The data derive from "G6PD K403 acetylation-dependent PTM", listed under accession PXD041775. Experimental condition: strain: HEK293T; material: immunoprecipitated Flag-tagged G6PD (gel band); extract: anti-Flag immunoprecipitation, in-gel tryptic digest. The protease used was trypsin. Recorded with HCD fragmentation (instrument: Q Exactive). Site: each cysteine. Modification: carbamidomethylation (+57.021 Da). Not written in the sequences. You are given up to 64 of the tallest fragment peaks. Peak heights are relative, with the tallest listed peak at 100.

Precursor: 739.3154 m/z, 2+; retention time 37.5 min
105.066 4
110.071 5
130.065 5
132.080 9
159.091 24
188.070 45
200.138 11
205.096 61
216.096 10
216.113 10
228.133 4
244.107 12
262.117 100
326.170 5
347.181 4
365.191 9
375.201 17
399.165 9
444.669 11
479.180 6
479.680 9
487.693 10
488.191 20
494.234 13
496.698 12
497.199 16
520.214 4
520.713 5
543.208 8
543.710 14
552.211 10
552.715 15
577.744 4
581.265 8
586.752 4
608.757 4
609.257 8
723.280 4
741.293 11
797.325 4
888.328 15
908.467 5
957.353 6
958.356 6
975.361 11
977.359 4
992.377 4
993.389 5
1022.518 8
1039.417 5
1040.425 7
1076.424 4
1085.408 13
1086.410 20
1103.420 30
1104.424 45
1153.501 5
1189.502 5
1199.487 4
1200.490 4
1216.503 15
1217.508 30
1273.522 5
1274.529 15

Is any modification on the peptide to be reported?
Yes. Modification list: oxidation on M7.

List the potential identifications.
1. NIHESCM(ox)SQIGW, 99%

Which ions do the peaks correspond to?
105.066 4 ?
110.071 5 imm H
130.065 5 ?
132.080 9 ?
159.091 24 imm W
188.070 45 ?
200.138 11 a2
205.096 61 y1
216.096 10 int. SQ
216.113 10 ?
228.133 4 b2
244.107 12 y2-H2O
262.117 100 y2
326.170 5 ?
347.181 4 b3-H2O
365.191 9 b3
375.201 17 y3
399.165 9 ?
444.669 11 b7^2
479.180 6 b8-H2O^2
479.680 9 ?
487.693 10 ?
488.191 20 ?
494.234 13 b4
496.698 12 ?
497.199 16 ?
520.214 4 ?
520.713 5 ?
543.208 8 b9-H2O^2
543.710 14 ?
552.211 10 b9^2
552.715 15 ?
577.744 4 ?
581.265 8 b5
586.752 4 ?
608.757 4 b10^2
609.257 8 ?
723.280 4 b6-H2O
741.293 11 b6
797.325 4 ?
888.328 15 b7
908.467 5 ?
957.353 6 b8-H2O
958.356 6 b8-H2O isotope
975.361 11 b8
977.359 4 ?
992.377 4 ?
993.389 5 ?
1022.518 8 ?
1039.417 5 b9-CH4SO
1040.425 7 b9-CH4SO isotope
1076.424 4 ?
1085.408 13 b9-H2O
1086.410 20 ?
1103.420 30 b9
1104.424 45 ?
1153.501 5 ?
1189.502 5 ?
1199.487 4 b10-NH3
1200.490 4 b10-NH3 isotope
1216.503 15 b10
1217.508 30 ?
1273.522 5 b11
1274.529 15 ?

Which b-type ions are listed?
b2, b3, b4, b5, b6, b7, b8, b9, b10 and b11.

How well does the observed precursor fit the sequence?
The calculated value is m/z 739.3136, and the resulting error is +2.5 ppm.

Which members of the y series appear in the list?
y1, y2 and y3.